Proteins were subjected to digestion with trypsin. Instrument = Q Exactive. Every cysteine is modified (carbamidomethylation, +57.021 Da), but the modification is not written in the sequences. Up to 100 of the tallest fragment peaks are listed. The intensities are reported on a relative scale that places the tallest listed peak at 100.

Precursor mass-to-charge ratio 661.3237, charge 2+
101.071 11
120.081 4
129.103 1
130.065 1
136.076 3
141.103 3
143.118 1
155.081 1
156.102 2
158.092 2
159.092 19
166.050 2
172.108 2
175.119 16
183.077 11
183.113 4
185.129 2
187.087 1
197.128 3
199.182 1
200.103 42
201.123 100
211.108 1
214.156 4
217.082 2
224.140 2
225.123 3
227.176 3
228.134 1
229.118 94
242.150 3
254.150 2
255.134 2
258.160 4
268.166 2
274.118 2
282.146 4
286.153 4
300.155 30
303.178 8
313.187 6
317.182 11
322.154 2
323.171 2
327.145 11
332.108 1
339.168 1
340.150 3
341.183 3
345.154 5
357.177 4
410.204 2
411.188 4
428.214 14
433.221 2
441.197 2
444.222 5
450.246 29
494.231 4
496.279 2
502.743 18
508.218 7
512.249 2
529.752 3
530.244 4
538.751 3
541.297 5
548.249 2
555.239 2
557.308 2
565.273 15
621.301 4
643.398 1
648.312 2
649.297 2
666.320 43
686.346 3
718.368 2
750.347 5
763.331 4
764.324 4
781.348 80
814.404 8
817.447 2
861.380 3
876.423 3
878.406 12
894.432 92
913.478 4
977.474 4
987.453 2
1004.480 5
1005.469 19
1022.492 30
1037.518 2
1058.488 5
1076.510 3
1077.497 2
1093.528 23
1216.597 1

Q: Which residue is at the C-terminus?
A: Arginine (R)

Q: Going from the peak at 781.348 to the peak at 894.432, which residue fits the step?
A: The two peaks differ by 113.084; this matches leucine or isoleucine (L/I), residue mass 113.084.

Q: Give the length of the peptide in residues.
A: Length: 11 residues.

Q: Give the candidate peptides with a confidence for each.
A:
1) DLAQLDTDFQR 0.99

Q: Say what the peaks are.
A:
mz,ion
175.119,y1
303.178,y2
450.246,y3
565.273,y4
666.320,y5
781.348,y6
894.432,y7
1022.492,y8
1093.528,y9
229.118,b2
300.155,b3
428.214,b4
541.297,b5
158.092,y1-NH3
286.153,y2-NH3
433.221,y3-NH3
548.249,y4-NH3
648.312,y5-H2O
649.297,y5-NH3
763.331,y6-H2O
764.324,y6-NH3
876.423,y7-H2O
1004.480,y8-H2O
1005.469,y8-NH3
502.743,y8-H2O++
1076.510,y9-NH3
538.751,y9-NH3++
211.108,b2-H2O
282.146,b3-H2O
410.204,b4-H2O
411.188,b4-NH3
201.123,a2
172.108,internal AQ-CO
185.129,internal LA
200.103,internal AQ
214.156,internal QL-CO
217.082,internal DT
242.150,internal QL
313.187,internal LAQ
332.108,internal DTD
357.177,internal QLD
101.071,Imm-Q
120.081,Imm-F

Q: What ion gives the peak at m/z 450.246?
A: It is y3 at m/z 450.246: the last 3 residues (FQR), charge 1+.

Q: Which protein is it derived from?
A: Outer membrane family protein (C7S16_1157, A0AAW9D6E7, Burkholderia thailandensis), residues 88 to 98.

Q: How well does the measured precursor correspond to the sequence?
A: Theoretical m/z 661.3228; mass error +1.4 ppm.

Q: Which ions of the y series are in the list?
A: y1, y2, y3, y4, y5, y6, y7, y8 and y9.